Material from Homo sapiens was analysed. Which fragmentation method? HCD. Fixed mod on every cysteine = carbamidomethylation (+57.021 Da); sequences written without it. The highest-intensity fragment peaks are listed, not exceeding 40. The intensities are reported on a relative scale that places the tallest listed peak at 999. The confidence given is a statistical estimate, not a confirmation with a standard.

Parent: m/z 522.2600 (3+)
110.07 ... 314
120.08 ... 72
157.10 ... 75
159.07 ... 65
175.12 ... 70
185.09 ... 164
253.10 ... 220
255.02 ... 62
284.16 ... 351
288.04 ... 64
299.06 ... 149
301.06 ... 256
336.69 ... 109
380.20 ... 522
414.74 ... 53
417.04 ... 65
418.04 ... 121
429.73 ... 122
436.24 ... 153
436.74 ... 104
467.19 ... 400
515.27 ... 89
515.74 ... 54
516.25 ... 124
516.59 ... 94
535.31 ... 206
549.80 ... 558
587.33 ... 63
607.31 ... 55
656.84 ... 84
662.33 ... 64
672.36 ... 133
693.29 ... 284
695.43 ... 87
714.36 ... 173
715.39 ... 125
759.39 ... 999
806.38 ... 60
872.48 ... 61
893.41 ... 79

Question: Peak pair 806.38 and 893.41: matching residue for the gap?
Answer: The spacing comes out at 87.03. That corresponds to serine (S), residue mass 87.03.

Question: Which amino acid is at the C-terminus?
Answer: Residue: arginine (R).

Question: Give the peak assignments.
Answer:
| m/z | ion |
|---|---|
| 759.39 | y6 |
| 549.80 | y9(2+) |
| 380.20 | y6(2+) |
| 467.19 | b4 |
| 110.07 | immonium H |
| 693.29 | b6 |
| 253.10 | b2 |
| 535.31 | y4 |
| 714.36 | y12(2+) |
| 436.24 | y3 |
| 672.36 | y5 |
| 336.69 | y5(2+) |
| 436.74 | y7(2+) |
| 656.84 | y11(2+) |
| 893.41 | b8 |
| 120.08 | immonium F |
| 175.12 | y1 |
| 872.48 | y7 |
| 806.38 | b7 |
| 607.31 | y10(2+) |
| 515.74 | b9(2+) |

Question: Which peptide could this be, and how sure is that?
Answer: HDVDPEISHVNFR
Certainty: near certain

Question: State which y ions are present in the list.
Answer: y1, y3, y4, y5, y6, y7, y9, y10, y11 and y12.

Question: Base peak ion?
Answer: m/z 759.39 represents y6, namely the last 6 residues (SHVNFR), charge 1+.

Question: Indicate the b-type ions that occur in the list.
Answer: b2, b4, b6, b7, b8 and b9.

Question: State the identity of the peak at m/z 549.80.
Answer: m/z: 549.80 | Ion: y9(2+) | Description: the last 9 residues (PEISHVNFR), charge 2+